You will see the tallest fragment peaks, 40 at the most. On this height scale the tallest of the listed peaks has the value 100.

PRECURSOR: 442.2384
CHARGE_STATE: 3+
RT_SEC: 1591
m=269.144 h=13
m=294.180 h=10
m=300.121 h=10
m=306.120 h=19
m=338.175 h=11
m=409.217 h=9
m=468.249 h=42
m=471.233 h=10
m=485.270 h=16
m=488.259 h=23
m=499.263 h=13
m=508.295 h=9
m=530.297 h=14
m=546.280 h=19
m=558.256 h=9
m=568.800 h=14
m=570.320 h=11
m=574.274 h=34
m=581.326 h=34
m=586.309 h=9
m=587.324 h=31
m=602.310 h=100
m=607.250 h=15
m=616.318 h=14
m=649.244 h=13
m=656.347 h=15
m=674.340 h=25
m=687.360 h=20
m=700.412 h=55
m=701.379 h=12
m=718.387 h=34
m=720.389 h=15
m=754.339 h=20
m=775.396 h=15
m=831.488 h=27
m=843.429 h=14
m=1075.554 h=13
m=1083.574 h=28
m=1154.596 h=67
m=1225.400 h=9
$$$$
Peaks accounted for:
y2: 294.18
y4: 468.25
y10-H2O++: 568.80
y5: 581.33
y6: 718.39
y7: 831.49
y9: 1083.57
y10: 1154.60
Assignment: AVADHLHLSSFK (secure)
Molecular formula: C60H93N17O17
Theoretical neutral mass: 1323.6935 Da
Error: -0.1 ppm
Intensity explained: 29%
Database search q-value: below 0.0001
Protein match: Cu2+-exporting ATPase (SAMN05444388_103172, A0A1M5KQH5)
Protein positions: 687-698

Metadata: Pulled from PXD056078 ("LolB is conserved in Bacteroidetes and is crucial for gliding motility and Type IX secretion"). This sample is of Flavobacterium johnsoniae origin. Cleavage enzyme: trypsin. MS/MS acquired on timsTOF Pro.